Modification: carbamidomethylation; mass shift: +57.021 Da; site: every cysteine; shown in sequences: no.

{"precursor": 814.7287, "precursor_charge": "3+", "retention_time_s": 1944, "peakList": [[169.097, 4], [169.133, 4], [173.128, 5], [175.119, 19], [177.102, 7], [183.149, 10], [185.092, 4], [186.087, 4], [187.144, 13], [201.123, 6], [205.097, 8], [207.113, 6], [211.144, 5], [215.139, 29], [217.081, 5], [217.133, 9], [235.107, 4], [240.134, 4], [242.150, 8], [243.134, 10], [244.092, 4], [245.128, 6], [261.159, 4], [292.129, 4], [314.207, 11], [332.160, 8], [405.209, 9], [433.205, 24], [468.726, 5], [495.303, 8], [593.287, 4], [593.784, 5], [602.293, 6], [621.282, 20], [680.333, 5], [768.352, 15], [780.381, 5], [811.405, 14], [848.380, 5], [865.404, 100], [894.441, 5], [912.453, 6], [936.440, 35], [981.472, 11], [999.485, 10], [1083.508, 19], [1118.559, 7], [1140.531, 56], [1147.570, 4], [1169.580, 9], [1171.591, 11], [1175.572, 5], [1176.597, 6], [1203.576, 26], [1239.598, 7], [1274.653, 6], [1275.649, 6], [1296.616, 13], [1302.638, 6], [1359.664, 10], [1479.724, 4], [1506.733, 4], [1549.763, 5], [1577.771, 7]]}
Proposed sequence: GRAPLSNDTSFGVGFAPFSETER (confidence 99%)
Mods: none; Error: +1.3 ppm; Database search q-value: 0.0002; From protein: S-adenosylmethionine synthase (mat, O27429); Measured neutral mass: 2441.164 Da; Residues whose order the peaks leave open: G1-L5, S6-D8, S19-E20, T21-E22
Marked peaks: internal AP at 169.097 | internal LS-CO at 173.128 | y1 at 175.119 | internal FG-CO at 177.102 | internal PL-CO at 183.149 | internal LS at 201.123 | internal FG at 205.097 | internal SF-CO at 207.113 | internal PL at 211.144 | internal DT at 217.081 | internal PF-CO at 217.133 | internal SF at 235.107 | internal PF at 245.128 | internal SFG at 292.129 | internal PFS at 332.160 | y3 at 405.209 | y7++ at 433.205 | y8++ at 468.726 | b5 at 495.303 | b12-H2O++ at 593.287 | b12-H2O++ isotope at 593.784 | b12++ at 602.293 | y5 at 621.282 | b14++ at 680.333 | y6 at 768.352 | b16-H2O++ at 780.381 | b8 at 811.405 | y7-NH3 at 848.380 | y7 at 865.404 | b9-H2O at 894.441 | b9 at 912.453 | y8 at 936.440 | b10-H2O at 981.472 | b10 at 999.485 | y9 at 1083.508 | y10 at 1140.531 | a12 at 1175.572 | b12 at 1203.576 | y11 at 1239.598 | a13 at 1274.653 | a13 isotope at 1275.649 | y12 at 1296.616 | b13 at 1302.638 | b14 at 1359.664 | b15 at 1506.733 | b16 at 1577.771

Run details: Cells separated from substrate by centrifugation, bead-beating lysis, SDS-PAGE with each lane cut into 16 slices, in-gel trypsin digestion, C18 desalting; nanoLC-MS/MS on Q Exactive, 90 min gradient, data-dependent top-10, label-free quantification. Recorded for this sample: organism: SEM1b microbial consortium (Ruminiclostridium thermocellum, Coprothermobacter proteolyticus, Methanothermobacter thermautotrophicus and others); material: cells from culture; medium: spruce cellulose medium; time: 13 h. Digestion of the proteins employed trypsin. Instrument: Q Exactive (fragmentation by HCD).